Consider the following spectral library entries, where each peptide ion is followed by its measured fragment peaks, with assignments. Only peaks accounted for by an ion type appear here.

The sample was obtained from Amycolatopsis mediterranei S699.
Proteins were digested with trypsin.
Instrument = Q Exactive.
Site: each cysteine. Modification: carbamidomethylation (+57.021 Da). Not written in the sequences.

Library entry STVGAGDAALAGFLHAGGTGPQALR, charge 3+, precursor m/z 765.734
```
161.092: 252 [a2]
171.076: 213 [b2-18]
175.118: 283 [y1]
189.087: 204 [b2]
270.144: 822 [b3-18]
301.112: 251 [int GAGD]
691.369: 301 [y14(2+)]
726.883: 359 [y15(2+)]
727.385: 407 [y15(2+) 13C]
783.426: 226 [y16(2+)]
783.928: 302 [y16(2+) 13C]
818.949: 314 [y17(2+)]
856.458: 879 [y9]
927.495: 923 [y10]
940.469: 738 [y20(2+)]
976.009: 240 [y21(2+)]
1004.512: 999 [b23(2+)]
1064.545: 995 [y11]
1177.630: 320 [y12]
1381.715: 278 [y14]
```
Reliability: 99%

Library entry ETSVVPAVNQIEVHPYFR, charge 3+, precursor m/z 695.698
```
175.119: 212 [y1]
203.103: 215 [a2]
213.087: 207 [b2-18]
231.097: 192 [b2]
268.165: 445 [int VPA]
300.119: 670 [b3-18]
318.129: 240 [b3]
322.187: 100 [y2]
353.181: 319 [int QIE-18]
356.192: 109 [int NQI]
371.191: 462 [int QIE]
382.207: 187 [int PAVN]
389.203: 121 [a4]
399.187: 792 [b4-18]
417.196: 233 [b4]
485.245: 43 [y3]
488.269: 57 [a5]
498.255: 126 [b5-18]
510.268: 246 [int PAVNQ]
516.264: 53 [b5]
530.790: 36 [y8(2+)]
582.303: 999 [y4]
586.291: 37 [y9-17(2+)]
586.796: 38 [y9-17(2+) 13C]
623.351: 106 [int PAVNQI]
651.830: 49 [y10(2+)]
701.362: 47 [y11(2+)]
719.362: 487 [y5]
776.898: 57 [y13-17(2+)]
785.409: 324 [y13(2+)]
818.434: 258 [y6]
929.471: 47 [y7-18]
947.469: 500 [y7]
1060.557: 309 [y8]
1302.652: 229 [y10]
```
Reliability: 99%

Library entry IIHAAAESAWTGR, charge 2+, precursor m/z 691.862
```
110.071: 948 [imm H]
175.119: 61 [y1]
181.108: 155 [int HA-28]
199.180: 227 [a2]
209.103: 591 [int HA]
251.149: 98 [int IH]
280.140: 123 [int HAA]
322.187: 52 [int IHA]
333.188: 37 [y3]
346.223: 106 [b3-18]
351.176: 44 [int HAAA]
364.234: 605 [b3]
393.226: 36 [int IHAA]
435.270: 160 [b4]
506.306: 103 [b5]
569.770: 120 [y11-18(2+)]
578.777: 939 [y11(2+)]
590.299: 41 [y5]
635.324: 47 [y12(2+)]
677.336: 200 [y6]
806.374: 148 [y7]
877.416: 450 [y8]
948.453: 999 [y9]
1019.489: 957 [y10]
1156.556: 220 [y11]
```
Reliability: 99%

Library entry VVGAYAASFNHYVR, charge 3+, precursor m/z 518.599
```
110.071: 38 [imm H]
120.081: 30 [imm F]
129.066: 31 [int GA]
129.102: 79 [int VG-28]
136.075: 739 [imm Y]
157.096: 86 [int VG]
159.076: 26 [int AS]
171.149: 999 [a2]
175.119: 182 [y1]
199.143: 226 [b2]
207.113: 148 [int AY-28]
228.133: 41 [int VGA]
235.107: 162 [int AY]
256.165: 110 [b3]
274.188: 36 [y2]
292.128: 314 [int GAY]
306.146: 46 [int AYA]
363.164: 123 [int GAYA]
391.194: 38 [int VGAY]
437.248: 86 [y3]
461.727: 122 [y7(2+)]
497.251: 115 [y8(2+)]
532.768: 181 [y9(2+)]
574.307: 87 [y4]
614.297: 138 [y10(2+)]
678.324: 83 [y12(2+)]
678.829: 90 [y12(2+) 13C]
688.350: 187 [y5]
835.413: 136 [y6]
922.449: 451 [y7]
976.453: 38 [y8-17]
993.488: 521 [y8]
1064.528: 326 [y9]
```
Reliability: 99%